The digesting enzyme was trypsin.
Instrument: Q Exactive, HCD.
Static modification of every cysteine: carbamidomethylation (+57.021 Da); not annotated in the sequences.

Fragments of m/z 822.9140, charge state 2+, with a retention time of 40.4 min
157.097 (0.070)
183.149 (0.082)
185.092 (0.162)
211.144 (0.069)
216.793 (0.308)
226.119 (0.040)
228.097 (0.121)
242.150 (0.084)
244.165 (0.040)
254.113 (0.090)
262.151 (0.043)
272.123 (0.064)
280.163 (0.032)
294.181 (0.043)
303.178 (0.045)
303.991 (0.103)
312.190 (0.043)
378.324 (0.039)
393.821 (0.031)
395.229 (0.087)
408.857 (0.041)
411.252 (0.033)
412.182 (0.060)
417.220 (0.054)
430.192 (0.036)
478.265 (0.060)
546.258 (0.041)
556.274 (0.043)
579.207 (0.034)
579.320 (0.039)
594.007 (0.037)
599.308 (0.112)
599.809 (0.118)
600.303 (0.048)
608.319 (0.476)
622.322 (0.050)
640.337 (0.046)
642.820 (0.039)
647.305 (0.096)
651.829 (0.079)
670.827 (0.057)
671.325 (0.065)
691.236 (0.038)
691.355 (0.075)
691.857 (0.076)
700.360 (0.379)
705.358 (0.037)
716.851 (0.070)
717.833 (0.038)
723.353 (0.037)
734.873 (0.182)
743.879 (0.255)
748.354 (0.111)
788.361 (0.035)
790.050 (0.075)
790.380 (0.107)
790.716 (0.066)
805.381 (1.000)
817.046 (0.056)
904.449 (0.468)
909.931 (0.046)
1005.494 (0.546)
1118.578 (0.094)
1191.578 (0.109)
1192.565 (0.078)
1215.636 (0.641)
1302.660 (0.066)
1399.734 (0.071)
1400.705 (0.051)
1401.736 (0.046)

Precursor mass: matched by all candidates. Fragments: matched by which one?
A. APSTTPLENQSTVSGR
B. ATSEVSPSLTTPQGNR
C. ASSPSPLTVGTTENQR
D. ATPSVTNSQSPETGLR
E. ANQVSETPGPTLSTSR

C fits best.

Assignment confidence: 0.99
Ions assigned: internal-VG = 157.10, internal-PL-CO = 183.15, internal-SP = 185.09, internal-PL = 211.14, b3-H2O = 228.10, internal-SSP-H2O = 254.11, internal-SSP = 272.12, internal-PLT-H2O = 294.18, y2 = 303.18, internal-PLT = 312.19, internal-PSPL = 395.23, b5-H2O = 412.18, y3 = 417.22, b5 = 430.19, y4 = 546.26, y11-H2O²⁺ = 599.31, y11-NH3²⁺ = 599.81, y11²⁺ = 608.32, b7-H2O = 622.32, b7 = 640.34, y12-H2O²⁺ = 642.82, y5 = 647.31, y12²⁺ = 651.83, y13-H2O²⁺ = 691.36, y13-NH3²⁺ = 691.86, y13²⁺ = 700.36, y14-H2O²⁺ = 734.87, y14²⁺ = 743.88, y6 = 748.35, y7-NH3 = 788.36, y7 = 805.38, y8 = 904.45, y9 = 1005.49, y10 = 1118.58, y11 = 1215.64, y12 = 1302.66, y13 = 1399.73